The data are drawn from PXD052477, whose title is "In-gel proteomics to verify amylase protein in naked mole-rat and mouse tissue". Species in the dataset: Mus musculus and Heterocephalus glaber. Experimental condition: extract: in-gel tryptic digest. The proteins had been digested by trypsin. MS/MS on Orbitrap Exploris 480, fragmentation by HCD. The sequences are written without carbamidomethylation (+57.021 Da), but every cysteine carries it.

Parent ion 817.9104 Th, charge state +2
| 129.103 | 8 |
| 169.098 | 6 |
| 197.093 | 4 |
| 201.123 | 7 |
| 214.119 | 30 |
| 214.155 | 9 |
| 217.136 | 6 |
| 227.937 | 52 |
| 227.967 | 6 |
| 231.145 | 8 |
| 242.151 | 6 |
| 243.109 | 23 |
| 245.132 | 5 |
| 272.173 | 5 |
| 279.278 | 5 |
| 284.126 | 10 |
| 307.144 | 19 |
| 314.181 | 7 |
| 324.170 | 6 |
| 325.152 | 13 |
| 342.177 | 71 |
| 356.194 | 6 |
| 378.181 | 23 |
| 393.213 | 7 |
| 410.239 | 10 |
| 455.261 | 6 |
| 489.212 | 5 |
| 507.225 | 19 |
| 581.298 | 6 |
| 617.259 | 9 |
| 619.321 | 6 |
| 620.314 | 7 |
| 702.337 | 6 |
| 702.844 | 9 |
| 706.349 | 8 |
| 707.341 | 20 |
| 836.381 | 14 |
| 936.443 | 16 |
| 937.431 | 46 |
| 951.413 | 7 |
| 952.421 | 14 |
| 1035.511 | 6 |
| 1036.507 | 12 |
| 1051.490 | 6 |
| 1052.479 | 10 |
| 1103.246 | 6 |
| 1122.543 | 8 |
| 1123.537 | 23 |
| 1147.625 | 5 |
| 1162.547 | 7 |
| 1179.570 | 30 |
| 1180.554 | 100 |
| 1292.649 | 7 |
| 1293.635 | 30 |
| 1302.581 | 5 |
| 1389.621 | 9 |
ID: VNQIGSVTESLQ(deam)ACK - tentative; alternatively VNQIGSVTESIQ(deam)ACK - tentative
Precursor neutral mass: 1633.806 Da
Peaks accounted for (best match):
129.103  y1-H2O
197.093  b2-NH3
201.123  int. VT
214.119  b2
214.155  int. QI-CO
242.151  int. QI
243.109  int. NQ
307.144  y2
314.181  a3
324.170  b3-H2O
325.152  b3-NH3
342.177  b3
356.194  int. NQI
378.181  y3
455.261  b4
489.212  y4-H2O
507.225  y4
581.298  b6-H2O
620.314  y5
702.844  y13-NH3^2+
707.341  y6
836.381  y7
937.431  y8
1036.507  y9
1123.537  y10
1162.547  y11-H2O
1180.554  y11
1293.635  y12